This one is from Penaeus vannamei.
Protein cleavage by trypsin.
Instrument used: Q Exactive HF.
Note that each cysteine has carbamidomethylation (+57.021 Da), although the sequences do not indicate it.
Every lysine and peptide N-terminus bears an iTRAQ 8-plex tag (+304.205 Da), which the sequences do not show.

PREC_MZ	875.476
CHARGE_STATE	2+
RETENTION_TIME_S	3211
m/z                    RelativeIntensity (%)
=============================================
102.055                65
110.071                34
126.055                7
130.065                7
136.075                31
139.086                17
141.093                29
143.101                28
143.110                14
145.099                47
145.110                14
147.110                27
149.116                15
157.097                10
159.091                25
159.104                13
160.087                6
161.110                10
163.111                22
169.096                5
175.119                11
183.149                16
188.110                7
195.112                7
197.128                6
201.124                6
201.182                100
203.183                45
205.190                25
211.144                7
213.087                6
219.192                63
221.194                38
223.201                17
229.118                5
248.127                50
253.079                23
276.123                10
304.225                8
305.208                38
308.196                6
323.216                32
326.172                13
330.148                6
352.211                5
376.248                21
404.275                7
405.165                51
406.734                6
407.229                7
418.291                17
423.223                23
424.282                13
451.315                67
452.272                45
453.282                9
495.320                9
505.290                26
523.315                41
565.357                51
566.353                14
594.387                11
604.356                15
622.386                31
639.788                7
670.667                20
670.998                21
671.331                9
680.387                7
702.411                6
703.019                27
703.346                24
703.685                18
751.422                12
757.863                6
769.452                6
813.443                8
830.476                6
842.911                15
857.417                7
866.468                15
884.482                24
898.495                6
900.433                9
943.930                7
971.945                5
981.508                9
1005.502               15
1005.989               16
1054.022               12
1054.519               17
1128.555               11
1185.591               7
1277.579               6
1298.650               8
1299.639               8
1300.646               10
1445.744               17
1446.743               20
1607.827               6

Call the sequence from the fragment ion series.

The neutral mass is 1748.937 Da for the 2+ precursor at m/z 875.476.

y ladder as read from the C-terminus, with water plus a proton (19.018) as the base:
y1 451.315: +432.297 = K(+304.21)
y2 565.357: +114.042 = N
y3 680.387: +115.030 = D
y4 866.468: +186.081 = W
y5 981.508: +115.040 = D
The whole peptide (MH+) lies 768.44 above the last y ion, matching a stretch that the mass alone does not identify

b series (read from the N-terminus; start 1.007, a proton):
b1 452.272: +451.265 = F with the terminal +304.21
b2 523.315: +71.043 = A
b3 622.386: +99.071 = V
b4 769.452: +147.066 = F
b5 884.482: +115.030 = D
b7 1185.591: +301.109 = possibly D + W (order not shown)
b8 1299.639: +114.048 = N
(MH+ - H2O) less the final b ion: 432.30 = K(+304.21)

Peptide matched to the spectrum: FAVFDWDNK, computed mass 1748.935 Da.

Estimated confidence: 0.99
Fragment assignments:
159.09 → immonium W
424.28 → a1
451.32 → y1
452.27 → b1
495.32 → a2
523.32 → b2
565.36 → y2
594.39 → a3
622.39 → b3
680.39 → y3
769.45 → b4
866.47 → y4
884.48 → b5
981.51 → y5
1128.56 → y6
1185.59 → b7
1298.65 → y8
1299.64 → b8
1300.65 → b8 M+1